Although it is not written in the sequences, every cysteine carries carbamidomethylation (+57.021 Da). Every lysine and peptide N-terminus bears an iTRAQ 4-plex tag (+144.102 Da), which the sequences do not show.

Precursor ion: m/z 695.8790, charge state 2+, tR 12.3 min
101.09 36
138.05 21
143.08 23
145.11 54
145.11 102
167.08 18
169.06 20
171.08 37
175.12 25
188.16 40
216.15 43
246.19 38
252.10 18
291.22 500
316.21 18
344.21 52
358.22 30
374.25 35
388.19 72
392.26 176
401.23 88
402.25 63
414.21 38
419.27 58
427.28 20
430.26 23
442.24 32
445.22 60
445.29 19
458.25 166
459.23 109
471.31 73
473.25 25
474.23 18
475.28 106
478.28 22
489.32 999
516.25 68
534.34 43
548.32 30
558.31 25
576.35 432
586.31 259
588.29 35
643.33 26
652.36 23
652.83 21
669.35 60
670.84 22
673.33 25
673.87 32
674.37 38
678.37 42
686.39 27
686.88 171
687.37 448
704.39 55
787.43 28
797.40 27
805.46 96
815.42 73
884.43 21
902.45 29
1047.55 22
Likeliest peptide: AQGGQTQSPTK (99%)
Modified residues: only the fixed ones
Chemical formula: C52[13C]6H99N17[15N]2O20
Theoretical neutral mass: 1389.7456 Da
Mass error: -1.5 ppm
Bonds covered: 9 of 10
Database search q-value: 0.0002
Species: Homo sapiens
Neutral mass: 1389.743 Da
Order not fixed by the main ion series: T6-Q7
Fragment annotation: 216.15 is b1, 291.22 is y1, 316.21 is a2, 344.21 is b2, 374.25 is y2-H2O, 392.26 is y2, 401.23 is b3, 430.26 is a4, 458.25 is b4, 471.31 is y3-H2O, 489.32 is y3, 558.31 is a5, 576.35 is y4, 586.31 is b5, 669.35 is b6-H2O, 686.39 is y5-H2O, 686.88 is precursor-H2O++, 687.37 is precursor-NH3++, 787.43 is a7, 797.40 is b7-H2O, 805.46 is y6, 815.42 is b7, 884.43 is b8-H2O, 902.45 is b8, 1047.55 is y9

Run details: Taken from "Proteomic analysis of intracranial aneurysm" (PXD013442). The sample is from Homo sapiens. Sample conditions: material: brain vessel tissue; groups in itraq mix: control and three intracranial aneurysm subgroups (pooled). Proteolysis: trypsin. Run on LTQ Orbitrap, fragmented with HCD.